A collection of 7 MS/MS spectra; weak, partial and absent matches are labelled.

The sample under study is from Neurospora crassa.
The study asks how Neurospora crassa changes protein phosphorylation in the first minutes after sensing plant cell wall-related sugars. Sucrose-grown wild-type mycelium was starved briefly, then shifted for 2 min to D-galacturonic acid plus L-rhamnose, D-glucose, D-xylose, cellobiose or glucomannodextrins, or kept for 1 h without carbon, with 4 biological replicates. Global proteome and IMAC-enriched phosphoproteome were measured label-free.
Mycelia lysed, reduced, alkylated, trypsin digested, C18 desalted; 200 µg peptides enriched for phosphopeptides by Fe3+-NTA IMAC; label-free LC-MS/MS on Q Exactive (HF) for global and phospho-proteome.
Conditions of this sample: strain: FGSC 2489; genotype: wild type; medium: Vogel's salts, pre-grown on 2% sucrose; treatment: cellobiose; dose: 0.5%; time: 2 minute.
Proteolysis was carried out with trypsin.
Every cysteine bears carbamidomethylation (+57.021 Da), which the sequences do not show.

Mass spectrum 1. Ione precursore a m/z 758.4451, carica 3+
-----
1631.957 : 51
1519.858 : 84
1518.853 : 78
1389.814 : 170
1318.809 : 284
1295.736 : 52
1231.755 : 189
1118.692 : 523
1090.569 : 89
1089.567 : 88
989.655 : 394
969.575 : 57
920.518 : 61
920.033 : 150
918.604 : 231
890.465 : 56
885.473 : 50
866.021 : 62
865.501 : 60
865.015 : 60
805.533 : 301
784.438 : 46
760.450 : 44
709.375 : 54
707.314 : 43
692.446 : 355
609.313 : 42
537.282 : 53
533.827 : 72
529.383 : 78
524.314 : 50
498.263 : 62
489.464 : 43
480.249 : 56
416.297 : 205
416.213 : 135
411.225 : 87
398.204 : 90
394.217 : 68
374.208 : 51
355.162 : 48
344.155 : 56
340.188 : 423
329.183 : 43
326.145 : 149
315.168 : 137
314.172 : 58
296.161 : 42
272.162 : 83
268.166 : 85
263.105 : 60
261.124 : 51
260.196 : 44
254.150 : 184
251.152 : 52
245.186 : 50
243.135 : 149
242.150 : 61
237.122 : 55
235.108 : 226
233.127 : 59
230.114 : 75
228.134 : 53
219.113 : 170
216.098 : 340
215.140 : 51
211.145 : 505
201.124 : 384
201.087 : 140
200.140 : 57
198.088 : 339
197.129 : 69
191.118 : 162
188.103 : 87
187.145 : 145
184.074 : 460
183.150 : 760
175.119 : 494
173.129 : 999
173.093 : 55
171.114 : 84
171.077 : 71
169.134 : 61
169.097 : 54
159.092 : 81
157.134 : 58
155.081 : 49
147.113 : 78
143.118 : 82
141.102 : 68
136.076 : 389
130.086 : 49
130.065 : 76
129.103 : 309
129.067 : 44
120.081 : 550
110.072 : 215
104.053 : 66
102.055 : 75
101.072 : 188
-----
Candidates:
1. SLNTQPLEASIEALIYLLKR at M+1	highly likely, 90%
Cleavages seen: 14 of 19
Peak annotations: 173.129 (a2); 1118.692 (y9); 175.119 (y1); 340.188 (PLE internal); 989.655 (y8); 136.076 (immonium Y); 201.124 (b2); 692.446 (y5); 805.533 (y6); 1318.809 (y11); 918.604 (y7); 416.297 (y3); 101.072 (immonium Q); 254.150 (ASI-H2O internal); 920.033 (y16-H2O^2+); 326.145 (NTQ-H2O internal); 315.168 (b3); 416.213 (b4); 398.204 (b4-H2O); 411.225 (PLEA internal); 272.162 (ASI internal); 529.383 (y4); 102.055 (immonium E); 865.015 (y15^2+); 314.172 (LEA internal); 200.140 (y3-NH3^2+); 344.155 (NTQ internal); 1631.957 (y14); 329.183 (LNT internal); 296.161 (LEA-H2O internal)

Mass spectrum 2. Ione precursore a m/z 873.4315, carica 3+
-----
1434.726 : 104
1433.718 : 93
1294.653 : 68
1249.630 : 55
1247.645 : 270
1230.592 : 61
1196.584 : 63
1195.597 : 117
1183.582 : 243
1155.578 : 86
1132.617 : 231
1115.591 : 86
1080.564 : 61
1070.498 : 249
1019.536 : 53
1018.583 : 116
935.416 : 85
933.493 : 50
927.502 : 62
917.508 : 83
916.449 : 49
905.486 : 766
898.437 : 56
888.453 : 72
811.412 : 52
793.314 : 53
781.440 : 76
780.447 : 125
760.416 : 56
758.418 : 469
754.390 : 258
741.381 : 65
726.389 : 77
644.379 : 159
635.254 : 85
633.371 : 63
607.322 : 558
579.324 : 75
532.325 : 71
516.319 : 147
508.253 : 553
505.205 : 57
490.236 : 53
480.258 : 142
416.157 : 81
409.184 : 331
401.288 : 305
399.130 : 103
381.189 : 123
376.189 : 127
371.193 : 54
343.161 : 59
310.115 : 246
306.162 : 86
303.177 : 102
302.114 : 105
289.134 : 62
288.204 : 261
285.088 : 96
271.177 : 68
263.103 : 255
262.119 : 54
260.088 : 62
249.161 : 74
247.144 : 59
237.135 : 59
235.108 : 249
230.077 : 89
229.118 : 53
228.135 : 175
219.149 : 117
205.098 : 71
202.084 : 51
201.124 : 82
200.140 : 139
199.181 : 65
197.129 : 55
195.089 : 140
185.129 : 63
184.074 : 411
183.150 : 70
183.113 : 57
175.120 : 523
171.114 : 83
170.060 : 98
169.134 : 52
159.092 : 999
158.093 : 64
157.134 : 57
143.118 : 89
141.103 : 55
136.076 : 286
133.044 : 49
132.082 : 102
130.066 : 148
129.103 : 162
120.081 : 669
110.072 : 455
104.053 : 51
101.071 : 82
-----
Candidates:
1. HGDVVVFGSDGLWDNLFNQDILR at M+2	almost certain, 99%
Cleavages seen: 20 of 22
Peak annotations: 159.092 (immonium W); 905.486 (y7); 120.081 (immonium F); 607.322 (b6); 508.253 (b5); 175.120 (y1); 758.418 (y6); 110.072 (immonium H); 409.184 (b4); 401.288 (y3); 1247.645 (y10); 288.204 (y2); 754.390 (b7); 1070.498 (b11); 310.115 (b3); 1183.582 (b12); 1132.617 (y9); 228.135 (NL internal); 644.379 (y5); 516.319 (y4); 480.258 (a5); 195.089 (b2); 200.140 (NL-CO internal); 381.189 (a4); 219.149 (VF-CO internal); 1018.583 (y8); 302.114 (WD internal); 1434.726 (y11 isotope); 1433.718 (y11); 230.077 (DN internal); 143.118 (GL-CO internal); 1115.591 (y9-NH3); 1155.578 (a12); 171.114 (GL internal); 201.124 (DI-CO internal); 101.071 (immonium Q); 416.157 (WDN internal); 579.324 (a6); 888.453 (y7-NH3); 205.098 (b4^2+); 271.177 (y2-NH3); 741.381 (y6-NH3); 158.093 (y1-NH3); 260.088 (GSD internal); 247.144 (VF internal); 343.161 (DNL internal); 505.205 (FNQD internal); 898.437 (b9); 371.193 (y6-NH3^2+); 262.119 (FN internal); 229.118 (DI internal); 490.236 (b5-H2O); 811.412 (b8); 202.084 (DN-CO internal)

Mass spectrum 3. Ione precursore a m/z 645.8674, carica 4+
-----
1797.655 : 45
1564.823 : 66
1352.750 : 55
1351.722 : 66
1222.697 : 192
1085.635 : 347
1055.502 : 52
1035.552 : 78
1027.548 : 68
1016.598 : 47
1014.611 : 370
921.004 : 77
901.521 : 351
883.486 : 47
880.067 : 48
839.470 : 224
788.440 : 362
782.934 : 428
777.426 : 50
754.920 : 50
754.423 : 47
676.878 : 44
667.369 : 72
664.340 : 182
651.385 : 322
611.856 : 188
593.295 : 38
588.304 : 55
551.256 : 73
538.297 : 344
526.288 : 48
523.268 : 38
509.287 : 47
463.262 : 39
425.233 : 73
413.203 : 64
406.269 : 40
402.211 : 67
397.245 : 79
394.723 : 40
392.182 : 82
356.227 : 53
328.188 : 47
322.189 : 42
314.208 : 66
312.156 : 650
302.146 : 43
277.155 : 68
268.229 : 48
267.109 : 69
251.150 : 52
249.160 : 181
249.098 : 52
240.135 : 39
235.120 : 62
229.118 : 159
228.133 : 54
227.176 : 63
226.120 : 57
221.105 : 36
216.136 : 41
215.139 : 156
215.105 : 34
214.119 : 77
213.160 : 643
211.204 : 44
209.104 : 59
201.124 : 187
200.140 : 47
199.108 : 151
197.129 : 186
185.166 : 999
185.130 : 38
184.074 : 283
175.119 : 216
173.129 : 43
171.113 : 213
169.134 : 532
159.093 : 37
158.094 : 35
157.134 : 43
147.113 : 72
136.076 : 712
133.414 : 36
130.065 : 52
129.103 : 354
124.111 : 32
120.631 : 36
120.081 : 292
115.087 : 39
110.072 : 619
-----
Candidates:
1. VLTPVDLYIGGVEHAILHLLYSR at M+2	almost certain, 99%
Cleavages seen: 13 of 22
Peak annotations: 185.166 (a2); 136.076 (immonium Y); 312.156 (PVD internal); 213.160 (b2); 110.072 (immonium H); 169.134 (PV-CO internal); 782.934 (b15^2+); 1014.611 (y8); 788.440 (y6); 901.521 (y7); 1085.635 (y9); 538.297 (y4); 651.385 (y5); 839.470 (b16^2+); 175.119 (y1); 171.113 (IG internal); 1222.697 (y10); 611.856 (y10^2+); 201.124 (DL-CO internal); 197.129 (PV internal); 249.160 (LY-CO internal); 229.118 (DL internal); 215.139 (LT internal); 199.108 (TP internal); 392.182 (DLY internal); 921.004 (y16^2+); 214.119 (GGV internal); 667.369 (y11-H2O^2+); 267.109 (EH internal); 277.155 (LY internal); 1564.823 (b15); 1351.722 (y11); 314.208 (b3); 413.203 (TPVD internal); 227.176 (IL internal); 209.104 (HA internal); 588.304 (PVDLY internal); 228.133 (IGG internal); 249.098 (EH-H2O internal); 251.150 (LH internal); 754.920 (y13^2+ isotope); 883.486 (b8-H2O); 754.423 (y13^2+); 328.188 (VDL internal); 157.134 (AI-CO internal); 322.189 (HAI internal); 394.723 (y6^2+); 185.130 (AI internal); 158.094 (y1-NH3)

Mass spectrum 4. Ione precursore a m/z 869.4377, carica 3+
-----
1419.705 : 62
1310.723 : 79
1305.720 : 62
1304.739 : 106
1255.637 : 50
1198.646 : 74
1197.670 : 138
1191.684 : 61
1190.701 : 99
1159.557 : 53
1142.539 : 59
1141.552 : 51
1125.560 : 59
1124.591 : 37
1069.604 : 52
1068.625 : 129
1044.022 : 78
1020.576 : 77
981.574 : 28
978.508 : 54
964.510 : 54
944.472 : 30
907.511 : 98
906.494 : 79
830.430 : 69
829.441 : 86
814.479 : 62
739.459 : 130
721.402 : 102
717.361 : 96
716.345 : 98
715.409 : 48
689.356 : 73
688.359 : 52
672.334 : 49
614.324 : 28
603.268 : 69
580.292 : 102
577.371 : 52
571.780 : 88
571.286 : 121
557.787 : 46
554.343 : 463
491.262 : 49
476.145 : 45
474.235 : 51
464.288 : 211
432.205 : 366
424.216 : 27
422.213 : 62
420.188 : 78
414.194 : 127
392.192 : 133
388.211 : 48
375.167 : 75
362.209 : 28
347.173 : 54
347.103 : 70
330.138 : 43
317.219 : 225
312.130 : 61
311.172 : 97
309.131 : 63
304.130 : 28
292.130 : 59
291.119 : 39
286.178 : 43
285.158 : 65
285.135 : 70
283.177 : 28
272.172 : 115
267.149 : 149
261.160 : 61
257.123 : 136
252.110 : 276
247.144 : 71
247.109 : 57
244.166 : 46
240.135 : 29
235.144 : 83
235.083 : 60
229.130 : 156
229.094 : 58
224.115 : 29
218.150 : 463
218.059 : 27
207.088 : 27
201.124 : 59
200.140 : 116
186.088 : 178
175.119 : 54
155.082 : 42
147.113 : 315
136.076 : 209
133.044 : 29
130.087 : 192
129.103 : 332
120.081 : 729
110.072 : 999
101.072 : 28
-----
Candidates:
1. GAGAYVCGEETSLIESLEGKPGKPR at M+1	almost certain, 99%
Cleavages seen: 12 of 24
Peak annotations: 554.343 (y5); 136.076 (immonium Y); 186.088 (b3); 229.130 (a4); 1197.670 (y11); 257.123 (b4); 392.192 (a5); 739.459 (y7); 1068.625 (y10); 272.172 (y2); 1310.723 (y12); 1044.022 (y19^2+); 420.188 (b5); 175.119 (y1); 133.044 (immonium C(cam)); 101.072 (a2); 981.574 (y9)

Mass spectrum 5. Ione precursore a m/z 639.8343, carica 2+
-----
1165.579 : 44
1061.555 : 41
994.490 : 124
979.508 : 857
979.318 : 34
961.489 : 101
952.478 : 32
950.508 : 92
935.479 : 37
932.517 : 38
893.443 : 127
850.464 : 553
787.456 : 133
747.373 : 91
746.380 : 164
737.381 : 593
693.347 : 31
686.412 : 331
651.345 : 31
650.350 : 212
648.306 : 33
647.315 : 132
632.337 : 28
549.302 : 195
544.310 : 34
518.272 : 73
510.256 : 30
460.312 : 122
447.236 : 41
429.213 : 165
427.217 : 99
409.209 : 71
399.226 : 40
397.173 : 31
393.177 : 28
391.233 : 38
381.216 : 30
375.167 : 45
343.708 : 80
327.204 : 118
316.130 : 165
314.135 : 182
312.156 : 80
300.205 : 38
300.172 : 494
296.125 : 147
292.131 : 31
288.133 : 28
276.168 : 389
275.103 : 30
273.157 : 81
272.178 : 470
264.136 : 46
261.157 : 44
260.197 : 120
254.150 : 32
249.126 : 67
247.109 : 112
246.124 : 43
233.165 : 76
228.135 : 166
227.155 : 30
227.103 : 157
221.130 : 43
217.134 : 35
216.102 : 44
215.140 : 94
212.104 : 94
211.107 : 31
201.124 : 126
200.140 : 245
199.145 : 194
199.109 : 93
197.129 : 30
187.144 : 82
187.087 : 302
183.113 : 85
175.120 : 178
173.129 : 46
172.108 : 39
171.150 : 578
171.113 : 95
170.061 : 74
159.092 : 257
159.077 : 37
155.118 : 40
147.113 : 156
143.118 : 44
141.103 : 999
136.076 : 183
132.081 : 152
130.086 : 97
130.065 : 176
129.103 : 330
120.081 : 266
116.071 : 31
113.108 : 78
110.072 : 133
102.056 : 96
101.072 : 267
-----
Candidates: no reliable match

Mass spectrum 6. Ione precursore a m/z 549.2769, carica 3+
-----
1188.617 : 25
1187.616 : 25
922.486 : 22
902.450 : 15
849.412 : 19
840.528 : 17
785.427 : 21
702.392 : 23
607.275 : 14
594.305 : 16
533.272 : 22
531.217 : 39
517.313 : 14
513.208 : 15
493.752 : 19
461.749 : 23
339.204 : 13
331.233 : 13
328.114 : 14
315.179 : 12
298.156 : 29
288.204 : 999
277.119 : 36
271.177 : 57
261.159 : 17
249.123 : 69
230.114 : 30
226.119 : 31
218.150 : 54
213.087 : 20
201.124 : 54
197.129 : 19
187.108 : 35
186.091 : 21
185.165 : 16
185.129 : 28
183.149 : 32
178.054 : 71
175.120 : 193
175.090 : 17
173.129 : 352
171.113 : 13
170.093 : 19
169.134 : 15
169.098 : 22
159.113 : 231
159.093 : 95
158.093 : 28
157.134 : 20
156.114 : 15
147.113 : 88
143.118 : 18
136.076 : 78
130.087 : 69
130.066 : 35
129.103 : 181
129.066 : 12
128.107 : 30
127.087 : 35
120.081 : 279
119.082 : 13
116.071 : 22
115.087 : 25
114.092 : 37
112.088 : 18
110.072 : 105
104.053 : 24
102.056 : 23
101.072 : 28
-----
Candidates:
1. SIEESIHM(+15.99)GQWLAK at M+1	highly likely, 95%
Cleavages seen: 7 of 13
Peak annotations: 173.129 (a2); 129.103 (y1-H2O); 110.072 (immonium H); 159.093 (immonium W); 147.113 (y1); 130.087 (y1-NH3); 218.150 (y2); 201.124 (b2); 101.072 (immonium Q); 104.053 (immonium M); 461.749 (y8-CH4SO^2+); 702.392 (y6); 102.056 (immonium E); 922.486 (y8-CH4SO); 785.427 (y7-CH4SO); 493.752 (y8^2+); 517.313 (y4); 331.233 (y3)

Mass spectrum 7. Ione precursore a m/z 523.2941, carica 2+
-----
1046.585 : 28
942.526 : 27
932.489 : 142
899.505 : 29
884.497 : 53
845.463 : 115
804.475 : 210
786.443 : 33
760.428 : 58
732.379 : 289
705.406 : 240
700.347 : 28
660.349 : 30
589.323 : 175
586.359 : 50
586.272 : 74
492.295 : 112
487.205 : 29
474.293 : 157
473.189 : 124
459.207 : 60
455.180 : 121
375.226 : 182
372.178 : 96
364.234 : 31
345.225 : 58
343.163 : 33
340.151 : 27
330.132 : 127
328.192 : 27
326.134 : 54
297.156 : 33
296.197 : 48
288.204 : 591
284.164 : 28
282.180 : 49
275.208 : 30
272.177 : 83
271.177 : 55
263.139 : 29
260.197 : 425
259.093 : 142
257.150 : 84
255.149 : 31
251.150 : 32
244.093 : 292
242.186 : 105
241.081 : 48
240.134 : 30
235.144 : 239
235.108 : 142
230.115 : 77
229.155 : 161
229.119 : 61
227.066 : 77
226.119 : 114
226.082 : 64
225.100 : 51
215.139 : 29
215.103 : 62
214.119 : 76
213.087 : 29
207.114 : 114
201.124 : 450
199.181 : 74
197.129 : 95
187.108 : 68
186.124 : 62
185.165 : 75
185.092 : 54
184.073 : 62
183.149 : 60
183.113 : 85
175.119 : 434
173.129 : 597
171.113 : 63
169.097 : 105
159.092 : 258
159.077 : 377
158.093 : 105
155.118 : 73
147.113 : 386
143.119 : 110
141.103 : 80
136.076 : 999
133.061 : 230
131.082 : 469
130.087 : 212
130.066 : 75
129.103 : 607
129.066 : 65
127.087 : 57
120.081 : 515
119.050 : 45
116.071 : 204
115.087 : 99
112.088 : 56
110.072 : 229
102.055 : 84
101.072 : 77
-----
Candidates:
1. LSIE(+14.02)DVDLK	highly likely, 90%
Cleavages seen: 8 of 8
Peak annotations: 129.103 (y1-H2O); 173.129 (a2); 201.124 (b2); 260.197 (y2); 147.113 (y1); 732.379 (y6); 130.087 (y1-NH3); 375.226 (y3); 589.323 (y5); 474.293 (y4); 932.489 (y8); 330.132 (DVD internal); 473.189 (E(+14.02)DVD internal); 845.463 (y7); 242.186 (y2-H2O); 372.178 (IE(+14.02)D internal); 183.113 (b2-H2O); 459.207 (SIE(+14.02)D internal); 296.197 (b3-H2O)